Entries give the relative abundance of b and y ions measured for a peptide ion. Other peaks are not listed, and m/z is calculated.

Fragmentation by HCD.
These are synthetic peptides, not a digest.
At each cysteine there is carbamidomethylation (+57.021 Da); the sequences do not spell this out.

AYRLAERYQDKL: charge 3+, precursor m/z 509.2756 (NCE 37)
132.102, 21 (y(1))
235.108, 6 (b(2))
260.197, 7 (y(2))
391.209, 9 (b(3))
430.741, 19 (b(7)++)
503.282, 8 (y(4))
511.767, 2 (y(8)++)
512.272, 5 (b(8)++)
575.330, 5 (b(5))
576.301, 16 (b(9)++)
633.815, 100 (b(10)++)
697.862, 34 (b(11)++)
704.373, 8 (b(6))
1022.527, 2 (y(8))
1023.537, 3 (b(8))

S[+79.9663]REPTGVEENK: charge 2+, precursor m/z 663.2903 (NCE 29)
147.113, 27 (y(1))
261.156, 100 (y(2))
324.107, 20 (b(2))
390.198, 24 (y(3))
519.241, 35 (y(4))
579.791, 39 (y(10)++)
675.331, 22 (y(6))
873.431, 42 (y(8))
936.382, 28 (b(8))
1002.474, 23 (y(9))
1065.425, 29 (b(9))

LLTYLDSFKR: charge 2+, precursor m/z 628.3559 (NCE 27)
175.119, 10 (y(1))
227.175, 48 (b(2))
303.214, 2 (y(2))
328.223, 20 (b(3))
383.216, 5 (y(6)++)
450.282, 3 (y(3))
464.748, 15 (y(7)++)
491.286, 6 (b(4))
515.272, 100 (y(8)++)
537.314, 18 (y(4))
571.814, 33 (y(9)++)
604.370, 2 (b(5))
652.341, 42 (y(5))
719.397, 2 (b(6))
765.425, 45 (y(6))
928.489, 39 (y(7))
1029.536, 90 (y(8))
1142.620, 4 (y(9))

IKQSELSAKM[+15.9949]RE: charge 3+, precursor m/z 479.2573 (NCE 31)
148.060, 6 (y(1))
242.186, 17 (b(2))
290.150, 2 (y(4)++)
293.663, 1 (b(5)++)
304.162, 1 (y(2))
325.668, 3 (y(5)++)
369.184, 6 (y(6)++)
370.245, 7 (b(3))
393.721, 3 (b(7)++)
425.726, 12 (y(7)++)
451.197, 7 (y(3))
490.247, 4 (y(8)++)
533.763, 33 (y(9)++)
566.805, 2 (b(10)++)
579.292, 9 (y(4))
586.320, 7 (b(5))
597.793, 100 (y(10)++)
650.329, 8 (y(5))
661.840, 53 (y(11)++)
737.361, 13 (y(6))
786.436, 4 (b(7))
850.445, 4 (y(7))
979.488, 3 (y(8))
1066.520, 4 (y(9))